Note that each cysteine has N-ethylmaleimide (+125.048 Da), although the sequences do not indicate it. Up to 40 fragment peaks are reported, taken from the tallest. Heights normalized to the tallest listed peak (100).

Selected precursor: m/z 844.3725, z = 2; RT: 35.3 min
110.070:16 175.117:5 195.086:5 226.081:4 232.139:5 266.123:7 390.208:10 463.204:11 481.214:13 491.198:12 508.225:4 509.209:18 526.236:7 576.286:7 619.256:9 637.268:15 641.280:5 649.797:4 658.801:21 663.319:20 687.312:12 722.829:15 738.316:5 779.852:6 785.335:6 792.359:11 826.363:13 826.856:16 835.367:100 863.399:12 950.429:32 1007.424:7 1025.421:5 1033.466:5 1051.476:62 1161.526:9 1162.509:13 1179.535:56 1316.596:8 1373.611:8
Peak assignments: 175.117 is y1+ +R | 232.139 is y2+ +G | 390.208 is y4+ +GT | 576.286 is y5+ +W | 663.319 is y6+ +S | 792.359 is y7+ +E | 863.399 is y8+ +A | 950.429 is y9+ +S | 1051.476 is y10+ +T | 1179.535 is y11+ +Q | 1316.596 is y12+ +H | 658.801 is y12++ | 1373.611 is y13+ +G | 687.312 is y13++ | 722.829 is y14++ +A | 779.852 is y15++ +N | 509.209 is b5+ | 637.268 is b6+ +Q | 738.316 is b7+ +T | 1025.421 is b10+ +SAE | 1033.466 is y10-H2O+ | 1161.526 is y11-H2O+ | 1162.509 is y11-NH3+ | 649.797 is y12-H2O++ | 226.081 is b2-H2O+ | 491.198 is b5-H2O+ | 619.256 is b6-H2O+ | 1007.424 is b10-H2O+ | 481.214 is a5+ | 835.367 is precursor-H2O++ | 195.086 is internal GH | 266.123 is internal HQ | 110.070 is H immonium
Peptide: ENAGHQTSAESWGTGR
ID confidence: very high, 99%
Modifications: none
Precursor mass error: -2.5 ppm
Bonds covered: 14 of 15
Cleavage: one end was not made by the enzyme

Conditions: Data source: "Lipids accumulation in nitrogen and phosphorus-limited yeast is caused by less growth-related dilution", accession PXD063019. The study's record names Yarrowia lipolytica and Rhodotorula toruloides. Sample details: strain: IFO0880; material: cells; method: label-free data-dependent acquisition, Orbitrap Fusion Lumos. Proteins were digested with trypsin. Which fragmentation method? HCD.